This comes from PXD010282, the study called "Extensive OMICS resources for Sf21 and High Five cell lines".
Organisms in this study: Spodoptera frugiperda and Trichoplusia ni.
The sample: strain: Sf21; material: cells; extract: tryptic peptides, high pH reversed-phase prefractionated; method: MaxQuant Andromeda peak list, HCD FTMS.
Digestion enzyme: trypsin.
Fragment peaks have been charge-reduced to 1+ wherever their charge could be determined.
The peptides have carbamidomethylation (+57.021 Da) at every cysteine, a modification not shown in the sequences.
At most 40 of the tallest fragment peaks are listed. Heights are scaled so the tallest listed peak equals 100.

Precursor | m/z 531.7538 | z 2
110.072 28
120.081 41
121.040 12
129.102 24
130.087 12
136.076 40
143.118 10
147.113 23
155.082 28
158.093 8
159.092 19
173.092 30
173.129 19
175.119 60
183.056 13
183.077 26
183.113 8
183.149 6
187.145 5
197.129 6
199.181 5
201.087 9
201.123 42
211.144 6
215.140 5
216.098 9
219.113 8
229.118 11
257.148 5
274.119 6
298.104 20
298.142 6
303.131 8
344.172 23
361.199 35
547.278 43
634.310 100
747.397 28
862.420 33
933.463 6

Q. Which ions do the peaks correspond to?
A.
* 175.119 = y1 +R
* 361.199 = y2 +W
* 547.278 = y3 +W
* 634.310 = y4 +S
* 747.397 = y5 +L
* 862.420 = y6 +D
* 933.463 = y7 +A
* 201.087 = b2 +EA
* 158.093 = y1-17
* 344.172 = y2-17
* 183.077 = b2-18
* 298.104 = b3-18
* 173.092 = a2
* 173.129 = internal LS-28
* 183.113 = internal LS-18
* 201.123 = internal LS
* 229.118 = internal DL
* 274.119 = internal SW
* 159.092 = imm. W

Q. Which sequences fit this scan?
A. EADLSWWR (confidence 99%)

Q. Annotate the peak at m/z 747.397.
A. The peak at m/z 747.397 comes from y5, that is, the last 5 residues (LSWWR), charge 1+.

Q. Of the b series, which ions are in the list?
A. b2.

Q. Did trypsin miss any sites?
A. No site was missed.

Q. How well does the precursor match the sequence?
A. Calc. m/z 531.7538, error 0.0 ppm.